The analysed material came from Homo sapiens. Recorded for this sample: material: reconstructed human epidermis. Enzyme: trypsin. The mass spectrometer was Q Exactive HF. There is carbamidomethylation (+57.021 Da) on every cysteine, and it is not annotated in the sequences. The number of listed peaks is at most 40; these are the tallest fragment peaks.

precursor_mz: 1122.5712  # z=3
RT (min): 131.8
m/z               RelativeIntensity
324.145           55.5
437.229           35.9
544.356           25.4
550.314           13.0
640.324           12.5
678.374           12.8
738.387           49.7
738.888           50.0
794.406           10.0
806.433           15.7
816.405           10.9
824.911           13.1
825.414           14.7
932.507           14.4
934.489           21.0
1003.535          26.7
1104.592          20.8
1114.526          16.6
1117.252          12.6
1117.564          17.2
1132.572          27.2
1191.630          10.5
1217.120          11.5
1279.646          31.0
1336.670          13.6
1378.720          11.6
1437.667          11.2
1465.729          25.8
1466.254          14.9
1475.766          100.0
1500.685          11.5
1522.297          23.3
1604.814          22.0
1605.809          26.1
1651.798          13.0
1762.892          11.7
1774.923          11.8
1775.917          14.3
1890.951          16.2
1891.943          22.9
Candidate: WHLLQQQGLSGSQQGLEPVFEACLDQLRK
Probability correct: 99%
Alternatives: nothing close
Modifications: only the fixed ones | Formula: C148H233N43O45S | Calculated mass: 3364.6986 Da | Precursor error: -2.0 ppm | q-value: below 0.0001 | Protein match: Keratin, type II cytoskeletal 78 (KRT78, Q8N1N4) | Residues: 143-171 | Organism: Homo sapiens | Order taken from the database: W1-H2, G8-L9, G11-Q14, C23-D25, Q26-K29
Peak assignments: 324.145 b2+; 437.229 b3+; 544.356 y4+; 550.314 b4+; 640.324 y10++; 678.374 b5+; 738.387 y12++; 738.888 y12++ isotope; 794.406 y13-NH3++; 806.433 b6+; 816.405 b15-NH3++; 824.911 b15++; 825.414 b15++ isotope; 932.507 y7+; 934.489 b7+; 1003.535 y8+; 1104.592 b9+; 1117.564 b20++; 1132.572 y9+; 1191.630 b10+; 1279.646 y10+; 1378.720 y11+; 1475.766 y12+; 1604.814 y13+; 1605.809 y13+ isotope; 1774.923 y15+; 1775.917 y15+ isotope; 1890.951 b17+; 1891.943 b17+ isotope